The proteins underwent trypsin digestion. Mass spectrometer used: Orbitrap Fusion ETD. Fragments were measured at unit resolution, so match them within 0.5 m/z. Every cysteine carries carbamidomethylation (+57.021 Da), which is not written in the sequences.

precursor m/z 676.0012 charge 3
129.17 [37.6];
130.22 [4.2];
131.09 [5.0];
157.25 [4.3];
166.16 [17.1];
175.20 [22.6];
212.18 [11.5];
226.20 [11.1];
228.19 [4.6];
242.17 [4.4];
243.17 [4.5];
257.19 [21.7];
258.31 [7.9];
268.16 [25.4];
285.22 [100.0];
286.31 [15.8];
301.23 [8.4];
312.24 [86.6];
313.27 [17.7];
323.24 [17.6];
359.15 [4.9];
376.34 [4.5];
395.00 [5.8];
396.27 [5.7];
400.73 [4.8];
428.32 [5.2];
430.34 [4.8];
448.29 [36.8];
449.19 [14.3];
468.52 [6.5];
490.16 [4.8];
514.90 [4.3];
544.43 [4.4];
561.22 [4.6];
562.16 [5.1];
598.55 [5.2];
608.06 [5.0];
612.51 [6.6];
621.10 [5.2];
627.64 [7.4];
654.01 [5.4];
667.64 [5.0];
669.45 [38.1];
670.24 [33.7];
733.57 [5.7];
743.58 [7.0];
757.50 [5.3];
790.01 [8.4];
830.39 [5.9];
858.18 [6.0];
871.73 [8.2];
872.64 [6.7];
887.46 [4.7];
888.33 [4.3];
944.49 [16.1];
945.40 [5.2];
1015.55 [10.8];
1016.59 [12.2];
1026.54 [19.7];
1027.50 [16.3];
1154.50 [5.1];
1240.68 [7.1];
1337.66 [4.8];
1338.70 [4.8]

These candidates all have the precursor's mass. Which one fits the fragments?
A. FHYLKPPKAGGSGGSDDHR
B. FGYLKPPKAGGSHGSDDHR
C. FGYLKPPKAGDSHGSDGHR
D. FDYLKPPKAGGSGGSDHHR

Option: A; peptide: FHYLKPPKAGGSGGSDDHR.

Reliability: 99%
Ion assignments: {"b2": 285.22, "y2": 312.24, "y14²⁺": 669.45, "b3": 448.29, "b2-NH3": 268.16, "y1": 175.20, "a2": 257.19, "y10": 944.49, "b3+i": 449.19, "y11": 1015.55, "y16²⁺": 790.01, "y17²⁺": 871.73, "y13": 1240.68, "b17²⁺": 858.18, "y8": 830.39, "y15²⁺": 733.57, "y10+i": 945.40, "y14": 1337.66, "y14+i": 1338.70, "b3-H2O": 430.34, "y9": 887.46}